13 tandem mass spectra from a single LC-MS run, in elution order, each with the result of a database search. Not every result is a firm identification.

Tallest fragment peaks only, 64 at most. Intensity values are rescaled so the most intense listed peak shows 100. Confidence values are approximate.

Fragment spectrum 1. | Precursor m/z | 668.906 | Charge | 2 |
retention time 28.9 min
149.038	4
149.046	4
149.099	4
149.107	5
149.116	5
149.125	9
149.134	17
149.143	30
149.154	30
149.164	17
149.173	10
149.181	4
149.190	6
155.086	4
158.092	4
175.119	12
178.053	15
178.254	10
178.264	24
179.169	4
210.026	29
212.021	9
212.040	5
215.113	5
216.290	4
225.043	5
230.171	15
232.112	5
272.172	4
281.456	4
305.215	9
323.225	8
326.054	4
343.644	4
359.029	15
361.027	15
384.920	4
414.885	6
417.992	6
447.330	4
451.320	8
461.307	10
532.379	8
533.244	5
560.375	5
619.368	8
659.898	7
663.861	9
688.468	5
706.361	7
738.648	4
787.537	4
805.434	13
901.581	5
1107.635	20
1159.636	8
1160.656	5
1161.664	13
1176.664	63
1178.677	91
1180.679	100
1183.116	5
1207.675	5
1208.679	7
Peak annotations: 175.119 (y1 +R), 706.361 (y7), 805.434 (y8 +V), 619.368 (y9++ +K[TMTpro]), 532.379 (b2 +VK[TMTpro]), 688.468 (b4 +VG), 787.537 (b5 +V), 901.581 (b6 +N), 158.092 (y1-NH3), 215.113 (y2-NH3), 533.244 (y5-NH3), 659.898 (precursor-H2O++), 305.215 (tag ion)
Sequence: VK[TMTpro]VGVNGFGR - 90%
Theoretical neutral mass: 1335.7948 Da | Share of listed intensity explained: 12% | Bonds covered: 7 of 9 | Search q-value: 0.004 | Neutral mass: 1335.797 Da

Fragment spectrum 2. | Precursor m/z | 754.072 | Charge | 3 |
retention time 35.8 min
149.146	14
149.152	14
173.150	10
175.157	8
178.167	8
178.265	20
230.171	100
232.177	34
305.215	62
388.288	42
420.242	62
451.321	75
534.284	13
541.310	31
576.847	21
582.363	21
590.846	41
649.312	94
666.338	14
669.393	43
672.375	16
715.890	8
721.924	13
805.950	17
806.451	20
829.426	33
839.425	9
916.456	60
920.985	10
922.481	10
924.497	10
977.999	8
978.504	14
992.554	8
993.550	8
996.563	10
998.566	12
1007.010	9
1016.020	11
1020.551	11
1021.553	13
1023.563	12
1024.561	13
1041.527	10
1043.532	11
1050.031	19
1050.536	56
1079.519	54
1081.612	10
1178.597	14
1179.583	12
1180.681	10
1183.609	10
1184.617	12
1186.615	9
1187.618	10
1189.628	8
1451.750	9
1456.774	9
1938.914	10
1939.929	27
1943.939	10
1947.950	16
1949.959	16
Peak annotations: 451.321 (y1 +K[TMTpro]), 582.363 (y2 +M), 669.393 (y3 +S), 829.426 (y4 +C[Carbamidomethyl]), 916.456 (y5 +S), 1079.519 (y6 +Y), 1178.597 (y7 +V), 805.950 (y8++ +K[TMTpro]), 420.242 (b1 +[TMTpro]-D), 534.284 (b2 +N), 649.312 (b3 +D), 1081.612 (b4 +K[TMTpro]), 541.310 (b4++), 1180.681 (b5 +V), 590.846 (b5++), 672.375 (b6++ +Y), 715.890 (b7++ +S), 839.425 (b9++ +C[Carbamidomethyl]S), 305.215 (tag ion), 806.451 (y8++ isotope)
Sequence: [TMTpro]-DNDK[TMTpro]VYSC[Carbamidomethyl]SMK[TMTpro] at M+1 - 99%
Theoretical neutral mass: 2258.1857 Da | Share of listed intensity explained: 49% | Bonds covered: 10 of 10 | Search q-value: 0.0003 | Neutral mass: 2259.194 Da (M+1 peak)

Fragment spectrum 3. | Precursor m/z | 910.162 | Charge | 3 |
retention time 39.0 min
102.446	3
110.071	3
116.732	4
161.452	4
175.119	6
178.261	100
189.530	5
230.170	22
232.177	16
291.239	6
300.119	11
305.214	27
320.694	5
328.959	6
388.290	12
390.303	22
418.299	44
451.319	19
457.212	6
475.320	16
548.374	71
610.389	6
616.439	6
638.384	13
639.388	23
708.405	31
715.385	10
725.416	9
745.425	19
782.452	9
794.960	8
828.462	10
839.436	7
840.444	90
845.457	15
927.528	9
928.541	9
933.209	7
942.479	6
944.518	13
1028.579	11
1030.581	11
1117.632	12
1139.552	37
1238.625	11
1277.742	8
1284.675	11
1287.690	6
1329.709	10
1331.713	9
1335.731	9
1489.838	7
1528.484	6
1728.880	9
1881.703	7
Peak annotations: 451.319 (y1 +K[TMTpro]), 548.374 (y2 +P), 708.405 (y3 +C[Carbamidomethyl]), 845.457 (y4 +H), 639.388 (y5++ +K[TMTpro]), 1489.838 (y7 +PD), 745.425 (y7++), 794.960 (y8++ +V), 944.518 (y11++ +PSD), 418.299 (b1 +[TMTpro]-I), 475.320 (b2 +G), 638.384 (b3 +Y), 725.416 (b4 +S), 840.444 (b5 +D), 1139.552 (b8 +PSD), 1238.625 (b9 +V), 390.303 (a1), 610.389 (a3), 300.119 (SDP internal), 782.452 (PDK[TMTpro]H internal), 942.479 (PDK[TMTpro]HC[Carbamidomethyl] internal), 110.071 (immonium H), 305.214 (tag ion)
Sequence: [TMTpro]-IGYSDPSDVPDK[TMTpro]HC[Carbamidomethyl]PK[TMTpro] at M+1 - 99%
Theoretical neutral mass: 2726.4519 Da | Share of listed intensity explained: 59% | Bonds covered: 12 of 15 | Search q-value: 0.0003 | Neutral mass: 2727.464 Da (M+1 peak)

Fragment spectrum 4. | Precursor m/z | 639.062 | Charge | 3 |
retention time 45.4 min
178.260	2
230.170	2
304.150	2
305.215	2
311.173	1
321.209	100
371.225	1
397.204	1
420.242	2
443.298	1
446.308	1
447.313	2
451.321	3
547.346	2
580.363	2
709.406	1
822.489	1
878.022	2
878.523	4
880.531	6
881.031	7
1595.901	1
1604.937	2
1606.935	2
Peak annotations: 451.321 (y1 +K[TMTpro]), 580.363 (y2 +E), 709.406 (y3 +E), 822.489 (y4 +L), 420.242 (b1 +[TMTpro]-D), 547.346 (b4++ +K[TMTpro]LQ), 305.215 (tag ion)
Sequence: [TMTpro]-DK[TMTpro]LQLEEK[TMTpro] - 85% or something unlisted - 15%
Theoretical neutral mass: 1914.1608 Da | Share of listed intensity explained: 8% | Bonds covered: 5 of 7 | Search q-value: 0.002 | Neutral mass: 1914.164 Da

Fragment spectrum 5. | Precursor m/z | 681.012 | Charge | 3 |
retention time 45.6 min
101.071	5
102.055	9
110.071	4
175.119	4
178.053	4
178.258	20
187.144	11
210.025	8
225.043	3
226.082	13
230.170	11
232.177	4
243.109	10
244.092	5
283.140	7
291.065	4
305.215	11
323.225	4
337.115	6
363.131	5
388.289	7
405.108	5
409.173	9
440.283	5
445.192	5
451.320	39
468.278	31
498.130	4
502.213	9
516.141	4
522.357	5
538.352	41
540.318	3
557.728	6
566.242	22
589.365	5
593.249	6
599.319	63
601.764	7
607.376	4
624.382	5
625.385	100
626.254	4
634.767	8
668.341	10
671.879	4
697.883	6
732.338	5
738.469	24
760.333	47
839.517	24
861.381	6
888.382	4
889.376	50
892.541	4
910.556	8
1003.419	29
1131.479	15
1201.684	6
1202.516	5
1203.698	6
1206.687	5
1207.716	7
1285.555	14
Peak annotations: 451.320 (y1 +K[TMTpro]), 538.352 (y2 +S), 625.385 (y3 +S), 738.469 (y4 +I), 839.517 (y5 +T), 910.556 (y6 +A), 468.278 (b1 +[TMTpro]-Y), 599.319 (b2 +M), 1003.419 (b5 +C[Carbamidomethyl]EN[Deamidated]), 1131.479 (b6 +Q), 1202.516 (b7 +A), 607.376 (y3-H2O), 892.541 (y6-H2O), 1285.555 (b8-H2O), 440.283 (a1), 244.092 (N[Deamidated]Q internal), 405.108 (C[Carbamidomethyl]EN[Deamidated] internal), 101.071 (immonium Q), 102.055 (immonium E), 305.215 (tag ion)
Sequence: [TMTpro]-YMC[Carbamidomethyl]EN[Deamidated]QATISSK[TMTpro] - 25% or something unlisted - 75%
Neutral mass: 2040.014 Da

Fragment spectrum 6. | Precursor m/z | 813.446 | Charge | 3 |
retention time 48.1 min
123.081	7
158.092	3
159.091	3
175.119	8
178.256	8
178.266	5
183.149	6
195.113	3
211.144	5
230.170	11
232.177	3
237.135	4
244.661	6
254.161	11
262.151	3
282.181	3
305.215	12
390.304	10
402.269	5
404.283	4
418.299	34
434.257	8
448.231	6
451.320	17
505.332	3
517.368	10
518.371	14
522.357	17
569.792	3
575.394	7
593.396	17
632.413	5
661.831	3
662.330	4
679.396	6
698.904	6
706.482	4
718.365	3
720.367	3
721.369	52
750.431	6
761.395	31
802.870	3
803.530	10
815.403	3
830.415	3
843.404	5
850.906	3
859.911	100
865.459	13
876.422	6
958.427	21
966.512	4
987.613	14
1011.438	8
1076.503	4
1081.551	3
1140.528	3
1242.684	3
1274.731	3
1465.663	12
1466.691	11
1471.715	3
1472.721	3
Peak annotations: 451.320 (y1 +K[TMTpro]), 522.357 (y2 +A), 593.396 (y3 +A), 706.482 (y4 +L), 803.530 (y5 +P), 402.269 (y5++), 987.613 (y7 +PS), 418.299 (b1 +[TMTpro]-L), 505.332 (b2 +S), 679.396 (b4 +SS), 750.431 (b5 +A), 865.459 (b6 +D), 966.512 (b7 +T), 390.304 (a1), 282.181 (PLA internal), 305.215 (tag ion)
Sequence: [TMTpro]-LSSSADTNGNAQPSPLAAK[TMTpro] at M+1 - 90% or [TMTpro]-LSSSADTN[Deamidated]GNAQPSPLAAK[TMTpro] - 10%
The 1 Da shift has two readings: isotope or deamidation.
Theoretical neutral mass: 2436.3106 Da | Share of listed intensity explained: 28% | Bonds covered: 12 of 18 | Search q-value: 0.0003 | Neutral mass: 2437.316 Da (M+1 peak)

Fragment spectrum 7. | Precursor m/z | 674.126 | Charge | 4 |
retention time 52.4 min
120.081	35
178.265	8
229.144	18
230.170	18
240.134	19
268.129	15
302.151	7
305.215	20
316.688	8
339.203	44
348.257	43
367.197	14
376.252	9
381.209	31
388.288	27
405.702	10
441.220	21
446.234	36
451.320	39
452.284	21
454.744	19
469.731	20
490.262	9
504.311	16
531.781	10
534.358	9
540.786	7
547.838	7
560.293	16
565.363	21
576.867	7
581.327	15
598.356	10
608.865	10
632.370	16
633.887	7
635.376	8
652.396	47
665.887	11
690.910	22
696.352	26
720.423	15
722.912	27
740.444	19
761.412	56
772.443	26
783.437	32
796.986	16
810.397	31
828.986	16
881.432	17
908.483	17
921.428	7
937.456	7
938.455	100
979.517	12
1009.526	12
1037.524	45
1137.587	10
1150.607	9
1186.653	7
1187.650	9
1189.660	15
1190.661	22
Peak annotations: 451.320 (y1 +K[TMTpro]), 598.356 (y2 +M[Oxidation]), 608.865 (y5++ +K[TMTpro]GE), 665.887 (y6++ +N), 722.912 (y7++ +N), 772.443 (y8++ +V), 828.986 (y9++ +I), 452.284 (b1 +[TMTpro]-F), 581.327 (b2 +E), 696.352 (b3 +D), 810.397 (b4 +N), 881.432 (b5 +A), 938.455 (b6 +G), 1037.524 (b7 +V), 1150.607 (b8 +I), 534.358 (y2-CH4SO), 720.423 (y4-CH4SO), 576.867 (y5-CH4SO++), 633.887 (y6-CH4SO++), 690.910 (y7-CH4SO++), 740.444 (y8-CH4SO++), 796.986 (y9-CH4SO++), 921.428 (b6-NH3), 1009.526 (a7), 120.081 (immonium F), 305.215 (tag ion)
Sequence: [TMTpro]-FEDNAGVIVNNK[TMTpro]GEM[Oxidation]K[TMTpro] - 99%
Theoretical neutral mass: 2692.4676 Da | Share of listed intensity explained: 45% | Bonds covered: 13 of 15 | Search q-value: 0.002 | Neutral mass: 2692.475 Da

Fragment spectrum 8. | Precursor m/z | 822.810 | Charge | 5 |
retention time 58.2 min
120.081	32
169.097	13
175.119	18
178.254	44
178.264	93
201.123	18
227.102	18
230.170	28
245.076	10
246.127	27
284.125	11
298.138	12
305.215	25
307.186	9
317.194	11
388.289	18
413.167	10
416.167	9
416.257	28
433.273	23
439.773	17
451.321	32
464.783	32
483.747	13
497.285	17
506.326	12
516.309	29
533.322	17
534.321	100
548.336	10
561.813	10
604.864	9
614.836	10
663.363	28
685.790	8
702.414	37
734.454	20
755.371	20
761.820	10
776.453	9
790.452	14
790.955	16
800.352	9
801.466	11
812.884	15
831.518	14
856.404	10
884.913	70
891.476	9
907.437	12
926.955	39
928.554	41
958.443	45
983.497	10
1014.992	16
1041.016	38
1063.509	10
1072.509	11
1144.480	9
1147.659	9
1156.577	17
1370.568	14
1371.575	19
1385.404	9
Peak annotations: 175.119 (y1 +R), 317.194 (y3 +AA), 439.773 (y5++ +K[TMTpro]E), 497.285 (y6++ +D), 561.813 (y7++ +E), 755.371 (y10++ +EEE), 812.884 (y11++ +D), 856.404 (y12++ +S), 884.913 (y13++ +G), 958.443 (y14++ +F), 1014.992 (y15++ +L), 1072.509 (y16++ +D), 433.273 (b2 +[TMTpro]-GA), 534.321 (b3 +T), 702.414 (b5 +PA), 926.955 (b12++), 983.497 (b13++ +I), 1041.016 (b14++ +D), 1063.509 (y16-H2O++), 516.309 (b3-H2O), 506.326 (a3), 169.097 (PA internal), 245.076 (ED internal), 298.138 (PAE internal), 413.167 (PAED internal), 548.336 (DK[TMTpro] internal), 663.363 (DK[TMTpro]D internal), 776.453 (DK[TMTpro]DI internal), 120.081 (immonium F), 305.215 (tag ion)
Sequence: [TMTpro]-GATPAEDDEDK[TMTpro]DIDLFGSDEEEEDK[TMTpro]EAAR at M+1 - 90%
Theoretical neutral mass: 4107.9702 Da | Share of listed intensity explained: 52% | Bonds covered: 16 of 28 | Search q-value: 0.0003 | Neutral mass: 4109.014 Da (M+1 peak)

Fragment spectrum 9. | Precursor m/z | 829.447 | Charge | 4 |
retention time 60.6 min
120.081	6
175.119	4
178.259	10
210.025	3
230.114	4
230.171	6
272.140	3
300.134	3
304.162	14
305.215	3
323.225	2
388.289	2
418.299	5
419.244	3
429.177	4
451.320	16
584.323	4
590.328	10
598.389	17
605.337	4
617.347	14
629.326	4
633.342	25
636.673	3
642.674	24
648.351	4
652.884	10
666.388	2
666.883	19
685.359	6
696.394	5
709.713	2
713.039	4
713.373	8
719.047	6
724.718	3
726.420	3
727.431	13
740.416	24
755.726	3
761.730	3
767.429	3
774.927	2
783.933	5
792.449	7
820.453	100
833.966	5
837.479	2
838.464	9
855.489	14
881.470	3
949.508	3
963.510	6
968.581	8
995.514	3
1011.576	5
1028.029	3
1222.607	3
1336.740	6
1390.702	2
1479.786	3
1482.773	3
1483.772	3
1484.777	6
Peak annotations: 451.320 (y1 +K[TMTpro]), 598.389 (y2 +F), 727.431 (y3 +E), 855.489 (y4 +Q), 968.581 (y5 +I), 617.347 (b9++), 666.883 (b10++ +V), 740.416 (b11++ +F), 783.933 (b12++ +S), 995.514 (b15++ +M[Oxidation]FE), 837.479 (y4-H2O), 838.464 (y4-NH3), 419.244 (y4-H2O++), 774.927 (b12-H2O++), 120.081 (immonium F), 305.215 (tag ion)
Sequence: [TMTpro]-KRIEGGSSNVFSM[Oxidation]FEQTQIQEFK[TMTpro] - 60% or K[TMTpro]RIEGGSSNVFSM[Oxidation]FEQTQIQEFK[TMTpro] - 30%
The doubt is over which residue is modified.
Neutral mass: 3313.759 Da

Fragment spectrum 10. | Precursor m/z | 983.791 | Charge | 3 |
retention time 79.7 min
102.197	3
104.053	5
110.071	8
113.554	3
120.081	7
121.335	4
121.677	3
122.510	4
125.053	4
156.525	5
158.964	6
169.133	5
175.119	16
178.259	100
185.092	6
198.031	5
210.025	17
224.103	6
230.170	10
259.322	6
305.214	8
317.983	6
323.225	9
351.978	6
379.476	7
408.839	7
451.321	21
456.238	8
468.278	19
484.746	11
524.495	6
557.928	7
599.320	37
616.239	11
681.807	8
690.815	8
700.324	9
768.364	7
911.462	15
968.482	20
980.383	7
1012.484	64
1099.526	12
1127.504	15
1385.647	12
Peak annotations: 175.119 (y1 +R), 768.364 (y7), 1012.484 (y9 +PF), 1127.504 (y10 +D), 468.278 (b1 +[TMTpro]-Y), 599.320 (b2 +M), 911.462 (b6), 968.482 (b7 +G), 1099.526 (b8 +M), 104.053 (immonium M), 120.081 (immonium F), 305.214 (tag ion)
Sequence: [TMTpro]-YMPGSAGMDTTM[Oxidation]TGVDPFTGNSAYR at M+2 - 85% or something unlisted - 15%
Theoretical neutral mass: 2946.3159 Da | Share of listed intensity explained: 40% | Bonds covered: 9 of 24 | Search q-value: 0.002 | Neutral mass: 2948.351 Da (M+2 peak)

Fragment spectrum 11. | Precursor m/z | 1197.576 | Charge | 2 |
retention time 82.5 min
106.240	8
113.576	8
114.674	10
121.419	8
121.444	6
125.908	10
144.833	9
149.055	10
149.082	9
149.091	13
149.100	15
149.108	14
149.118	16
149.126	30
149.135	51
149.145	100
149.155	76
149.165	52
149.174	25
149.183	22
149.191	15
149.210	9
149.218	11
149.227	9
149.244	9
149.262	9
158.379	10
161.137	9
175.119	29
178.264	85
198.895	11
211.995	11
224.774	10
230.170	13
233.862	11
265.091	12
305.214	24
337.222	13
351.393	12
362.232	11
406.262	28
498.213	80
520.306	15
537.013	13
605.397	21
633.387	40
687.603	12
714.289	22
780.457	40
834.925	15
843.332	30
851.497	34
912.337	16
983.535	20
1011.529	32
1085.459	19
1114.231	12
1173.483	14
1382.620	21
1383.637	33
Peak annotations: 175.119 (y1 +R), 498.213 (y3 +C[Carbamidomethyl]Y), 714.289 (y5 +TD), 843.332 (y6 +E), 1085.459 (y8 +LE), 1382.620 (y11 +PLS), 406.262 (b1 +[TMTpro]-T), 520.306 (b3 +GG), 633.387 (b4 +L), 780.457 (b5 +F), 851.497 (b6 +A), 1011.529 (b7 +C[Carbamidomethyl]), 605.397 (a4), 983.535 (a7), 305.214 (tag ion)
Sequence: [TMTpro]-TGGLFAC[Carbamidomethyl]PLSLEETDC[Carbamidomethyl]YR at M+1 - 99%
Theoretical neutral mass: 2392.1364 Da | Share of listed intensity explained: 34% | Bonds covered: 11 of 17 | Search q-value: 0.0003 | Neutral mass: 2393.137 Da (M+1 peak)

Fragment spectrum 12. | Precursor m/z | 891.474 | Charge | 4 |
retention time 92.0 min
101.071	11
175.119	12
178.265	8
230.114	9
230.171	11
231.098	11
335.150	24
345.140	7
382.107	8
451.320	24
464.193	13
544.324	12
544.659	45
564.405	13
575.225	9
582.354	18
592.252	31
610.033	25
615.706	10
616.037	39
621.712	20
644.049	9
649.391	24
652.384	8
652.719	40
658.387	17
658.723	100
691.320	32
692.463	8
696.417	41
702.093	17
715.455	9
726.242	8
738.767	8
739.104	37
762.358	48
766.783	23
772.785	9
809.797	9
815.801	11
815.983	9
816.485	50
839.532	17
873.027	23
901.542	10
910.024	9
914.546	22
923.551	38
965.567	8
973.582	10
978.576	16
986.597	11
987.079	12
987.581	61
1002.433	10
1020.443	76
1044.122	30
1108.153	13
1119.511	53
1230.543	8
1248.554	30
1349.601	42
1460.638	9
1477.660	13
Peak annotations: no assignments
Sequence: unidentified
Neutral mass: 3561.867 Da

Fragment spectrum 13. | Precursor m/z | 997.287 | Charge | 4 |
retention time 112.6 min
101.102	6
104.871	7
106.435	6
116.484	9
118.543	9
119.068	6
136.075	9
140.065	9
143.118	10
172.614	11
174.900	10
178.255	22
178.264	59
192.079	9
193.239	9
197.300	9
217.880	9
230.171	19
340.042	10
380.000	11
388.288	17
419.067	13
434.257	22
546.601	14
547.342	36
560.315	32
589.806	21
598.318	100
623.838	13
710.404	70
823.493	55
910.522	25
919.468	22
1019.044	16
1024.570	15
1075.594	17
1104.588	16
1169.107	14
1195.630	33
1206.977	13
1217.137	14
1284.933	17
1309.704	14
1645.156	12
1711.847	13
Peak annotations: 560.315 (y5), 919.468 (y8 +MLD), 1019.044 (y15++), 1075.594 (y16++ +L), 434.257 (b1 +[TMTpro]-E), 547.342 (b2 +L), 710.404 (b3 +Y), 823.493 (b4 +L), 910.522 (b5 +S), 1024.570 (b6 +N), 1195.630 (b8 +NG), 136.075 (immonium Y)
Sequence: [TMTpro]-ELYLSNNGIEVIEGLENNNK[TMTpro]LTMLDIASNR at M+1 - 45% or [TMTpro]-ELYLSNNGIEVIEGLENNN[Deamidated]K[TMTpro]LTMLDIASNR - 15% or [TMTpro]-ELYLSNNGIEVIEGLENN[Deamidated]NK[TMTpro]LTMLDIASNR - 15% or [TMTpro]-ELYLSNNGIEVIEGLEN[Deamidated]NNK[TMTpro]LTMLDIASNR - 15%
The 1 Da shift has two readings: isotope or deamidation.
Neutral mass: 3985.119 Da (M+1 peak)

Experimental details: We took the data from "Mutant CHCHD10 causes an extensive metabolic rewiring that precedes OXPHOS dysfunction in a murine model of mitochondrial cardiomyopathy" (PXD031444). Sample organism: Mus musculus. Experimental condition: material: heart. The protease here was trypsin. Instrument = Orbitrap Fusion Lumos; fragmentation = HCD.